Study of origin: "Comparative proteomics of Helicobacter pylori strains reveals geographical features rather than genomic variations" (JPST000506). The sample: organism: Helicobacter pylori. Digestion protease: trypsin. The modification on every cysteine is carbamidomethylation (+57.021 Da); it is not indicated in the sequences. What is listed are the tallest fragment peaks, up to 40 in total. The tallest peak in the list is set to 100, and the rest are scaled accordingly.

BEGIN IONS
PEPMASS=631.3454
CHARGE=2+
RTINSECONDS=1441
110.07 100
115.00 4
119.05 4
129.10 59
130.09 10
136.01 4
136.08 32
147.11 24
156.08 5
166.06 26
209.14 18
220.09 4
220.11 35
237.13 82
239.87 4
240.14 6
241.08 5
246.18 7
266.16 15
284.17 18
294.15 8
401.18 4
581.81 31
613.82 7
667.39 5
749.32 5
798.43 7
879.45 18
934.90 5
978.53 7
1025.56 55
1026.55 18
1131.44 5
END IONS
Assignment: VHGGIMGNIVHK (99%)
Error: +0.1 ppm | Bond coverage: 8 of 11 | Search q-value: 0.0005 | Measured neutral mass: 1260.676 Da
Peaks accounted for:
Imm-H	110.07
y1-H2O	129.10
y1-NH3	130.09
y1	147.11
a2	209.14
b2	237.13
a3	266.16
y2	284.17
b3	294.15
y11++	581.81
y6	667.39
y7	798.43
b9	879.45
y10	1025.56